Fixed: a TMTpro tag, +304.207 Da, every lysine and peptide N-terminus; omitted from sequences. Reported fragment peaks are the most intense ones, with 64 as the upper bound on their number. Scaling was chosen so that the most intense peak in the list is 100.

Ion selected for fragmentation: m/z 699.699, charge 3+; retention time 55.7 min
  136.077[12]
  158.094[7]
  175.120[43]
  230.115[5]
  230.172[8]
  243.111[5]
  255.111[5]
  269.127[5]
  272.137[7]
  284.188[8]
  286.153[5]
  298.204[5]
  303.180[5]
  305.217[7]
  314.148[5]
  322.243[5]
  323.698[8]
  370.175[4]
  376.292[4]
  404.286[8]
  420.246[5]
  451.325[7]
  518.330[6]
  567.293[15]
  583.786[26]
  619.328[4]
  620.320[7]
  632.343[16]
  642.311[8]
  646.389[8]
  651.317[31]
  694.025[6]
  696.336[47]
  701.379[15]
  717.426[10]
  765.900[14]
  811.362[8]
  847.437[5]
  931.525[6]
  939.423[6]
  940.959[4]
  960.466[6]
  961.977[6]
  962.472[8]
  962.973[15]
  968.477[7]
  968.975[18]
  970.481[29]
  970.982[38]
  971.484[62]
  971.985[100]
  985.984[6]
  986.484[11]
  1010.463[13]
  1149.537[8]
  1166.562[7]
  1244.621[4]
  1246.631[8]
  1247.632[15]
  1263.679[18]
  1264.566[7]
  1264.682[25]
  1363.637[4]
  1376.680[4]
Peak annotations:
m/z 136.077: Imm-Y
m/z 158.094: y1-NH3
m/z 175.120: y1
m/z 286.153: y2-NH3
m/z 303.180: y2
m/z 305.217: cleaved tag
m/z 314.148: internal NQA
m/z 376.292: a1
m/z 404.286: b1
m/z 518.330: b2
m/z 567.293: y4
m/z 583.786: y9++
m/z 646.389: b3
m/z 694.025: precursor-NH3+++
m/z 696.336: y5
m/z 701.379: b10++
m/z 717.426: b4
m/z 765.900: b11++
m/z 811.362: y6
m/z 847.437: b12++
m/z 931.525: b6
m/z 939.423: y7
m/z 1010.463: y8
m/z 1149.537: y9-NH3
m/z 1166.562: y9
m/z 1264.566: y10-NH3
m/z 1363.637: y11-NH3
Possible sequences:
#1 VNQAVDRAQDEYTQR, probability 99%
Modifications: only the fixed ones
Intensity explained: 37%
Bond coverage: 13 of 14
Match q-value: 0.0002
Protein: Synaptic vesicle glycoprotein 2C (Sv2c, Q69ZS6)
Location: 30-44
Organism: Mus musculus
Residues whose order the peaks leave open: V5-D6

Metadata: Species sampled: Mus musculus. The proteins underwent trypsin digestion. Acquired on Orbitrap Exploris 480 with HCD.